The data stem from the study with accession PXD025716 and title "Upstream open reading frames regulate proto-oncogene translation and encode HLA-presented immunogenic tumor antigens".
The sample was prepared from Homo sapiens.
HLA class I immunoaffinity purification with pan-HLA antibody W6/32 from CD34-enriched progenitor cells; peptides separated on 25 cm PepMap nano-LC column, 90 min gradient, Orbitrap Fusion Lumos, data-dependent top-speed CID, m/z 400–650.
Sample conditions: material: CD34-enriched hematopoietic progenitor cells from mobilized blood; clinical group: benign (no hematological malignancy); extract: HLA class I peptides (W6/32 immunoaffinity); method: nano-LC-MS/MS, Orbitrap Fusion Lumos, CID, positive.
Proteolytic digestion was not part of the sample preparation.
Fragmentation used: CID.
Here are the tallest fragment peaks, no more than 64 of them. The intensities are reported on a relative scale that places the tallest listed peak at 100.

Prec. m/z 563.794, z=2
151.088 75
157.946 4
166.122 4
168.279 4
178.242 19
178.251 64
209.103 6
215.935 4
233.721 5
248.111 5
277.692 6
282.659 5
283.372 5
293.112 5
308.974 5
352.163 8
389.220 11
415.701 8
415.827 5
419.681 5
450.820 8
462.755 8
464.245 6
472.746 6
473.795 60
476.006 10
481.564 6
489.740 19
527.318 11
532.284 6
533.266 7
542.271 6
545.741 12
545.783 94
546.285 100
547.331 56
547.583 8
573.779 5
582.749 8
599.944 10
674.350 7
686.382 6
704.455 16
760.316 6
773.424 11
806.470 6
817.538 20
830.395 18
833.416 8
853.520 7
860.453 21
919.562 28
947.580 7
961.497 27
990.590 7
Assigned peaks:
m/z 527.32: b(5)
m/z 674.35: b(6) +M(+15.99)
m/z 773.42: b(7) +V
m/z 860.45: b(8) +S
m/z 961.50: b(9) +T
m/z 472.75: b(9)-NH3++
Candidates, best first:
1. KALDVM(+15.99)VSTF, strong, 90%
PTMs: oxidation on M6; Calculated mass: 1125.5740 Da; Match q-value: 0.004; Protein: Protein S100-A4 (S100A4, P26447); Residues: 7-16; Protein's organism: Homo sapiens; Neutral mass: 1125.573 Da
Further peaks fit a co-eluting peptide: HAIRLLLEY [z=2] - b(2) 209.10, b(6) 704.46, y(6) 806.47, b(7) 817.54, y(7) 919.56, y(8) 990.59